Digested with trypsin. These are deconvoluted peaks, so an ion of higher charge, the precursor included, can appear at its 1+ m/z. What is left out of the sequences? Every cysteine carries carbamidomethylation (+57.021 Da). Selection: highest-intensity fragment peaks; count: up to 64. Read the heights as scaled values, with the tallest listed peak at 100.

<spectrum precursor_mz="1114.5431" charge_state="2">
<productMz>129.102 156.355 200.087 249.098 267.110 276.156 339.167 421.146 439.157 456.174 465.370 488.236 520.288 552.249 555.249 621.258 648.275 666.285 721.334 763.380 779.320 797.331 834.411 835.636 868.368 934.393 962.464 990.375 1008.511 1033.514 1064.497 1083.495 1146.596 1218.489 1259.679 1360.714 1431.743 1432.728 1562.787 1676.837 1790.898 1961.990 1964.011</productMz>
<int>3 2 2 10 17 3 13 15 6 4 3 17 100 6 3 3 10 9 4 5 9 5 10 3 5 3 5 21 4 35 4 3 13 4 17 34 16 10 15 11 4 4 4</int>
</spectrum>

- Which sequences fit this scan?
  EHGDLNMATLIAQAAGDPTFR - 99%

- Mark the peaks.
  249.098: b2-H2O; 267.110: b2; 421.146: b4-H2O; 439.157: b4; 520.288: y4; 552.249: b5; 648.275: b6-H2O; 666.285: b6; 763.380: y7; 779.320: b7-H2O; 797.331: b7; 834.411: y8; 868.368: b8; 962.464: y9; 1033.514: y10; 1064.497: b10-H2O; 1146.596: y11; 1259.679: y12; 1360.714: y13; 1431.743: y14; 1562.787: y15; 1676.837: y16; 1961.990: y19

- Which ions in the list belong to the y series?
  y4, y7, y8, y9, y10, y11, y12, y13, y14, y15, y16 and y19.

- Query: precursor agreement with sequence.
  The calculated m/z equals 1114.5419; accordingly, the error equals +1.1 ppm.